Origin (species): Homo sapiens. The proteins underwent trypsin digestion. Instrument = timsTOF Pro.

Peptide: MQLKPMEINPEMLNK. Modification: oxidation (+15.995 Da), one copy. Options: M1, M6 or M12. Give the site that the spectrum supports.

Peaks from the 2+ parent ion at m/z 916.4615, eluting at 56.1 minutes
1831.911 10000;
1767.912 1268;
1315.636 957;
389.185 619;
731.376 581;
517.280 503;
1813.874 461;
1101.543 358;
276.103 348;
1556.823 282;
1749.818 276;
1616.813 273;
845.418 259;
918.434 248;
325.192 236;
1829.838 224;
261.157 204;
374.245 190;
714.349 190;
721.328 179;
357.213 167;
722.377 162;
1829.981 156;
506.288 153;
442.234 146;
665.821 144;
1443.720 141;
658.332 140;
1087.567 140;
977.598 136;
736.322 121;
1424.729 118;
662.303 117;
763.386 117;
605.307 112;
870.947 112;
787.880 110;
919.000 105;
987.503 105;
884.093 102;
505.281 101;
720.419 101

M1 accounts for b3 at 389.185, b4 at 517.280 and y11 at 1315.636, which M6 cannot do. The modification must be on M1, not on M12, to fit b3 at 389.185, y6 at 731.376 and y11 at 1315.636. The modified residue is M1: M(ox)QLKPMEINPEMLNK.

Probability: 0.99
Assignments: {"1831.911": "p", "1315.636": "y11", "389.185": "b3", "731.376": "y6", "517.280": "b4", "1101.543": "b9", "276.103": "b2", "1556.823": "y13", "845.418": "y7", "261.157": "y2", "374.245": "y3", "714.349": "y6-NH3", "721.328": "b12-NH3++", "357.213": "y3-NH3", "722.377": "y12++", "1443.720": "y12", "658.332": "y11++", "1087.567": "y9", "987.503": "b8", "505.281": "y4"}